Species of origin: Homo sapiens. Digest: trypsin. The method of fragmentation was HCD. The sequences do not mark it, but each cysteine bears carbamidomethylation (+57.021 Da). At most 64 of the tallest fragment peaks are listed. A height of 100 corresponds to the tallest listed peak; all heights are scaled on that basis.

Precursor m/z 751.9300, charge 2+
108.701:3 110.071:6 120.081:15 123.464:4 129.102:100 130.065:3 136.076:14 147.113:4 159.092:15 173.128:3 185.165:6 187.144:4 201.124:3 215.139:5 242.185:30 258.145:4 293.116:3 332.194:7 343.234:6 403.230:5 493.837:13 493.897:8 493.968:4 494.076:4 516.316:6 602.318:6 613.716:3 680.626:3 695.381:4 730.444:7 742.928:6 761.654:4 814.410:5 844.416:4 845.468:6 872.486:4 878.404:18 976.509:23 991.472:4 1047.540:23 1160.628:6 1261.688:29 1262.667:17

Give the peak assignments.
y1 (147.113) | y3 (332.194) | y4 (403.230) | y5 (516.316) | y7 (730.444) | y8 (845.468) | y9 (976.509) | y10 (1047.540) | y11 (1160.628) | y12 (1261.688) | y13^2 (695.381) | b2 (242.185) | b3 (343.234) | y1-H2O (129.102) | y2-NH3 (201.124) | p-H2O^2 (742.928)

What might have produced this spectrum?
LKTLAMDTILANAK
Confidence in the match: good, 90%

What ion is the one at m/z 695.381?
What appears at m/z 695.381 is y13^2, namely the last 13 residues (KTLAMDTILANAK), charge 2+.

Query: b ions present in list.
b2 and b3.

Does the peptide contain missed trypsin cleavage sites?
The count is 1, after K2.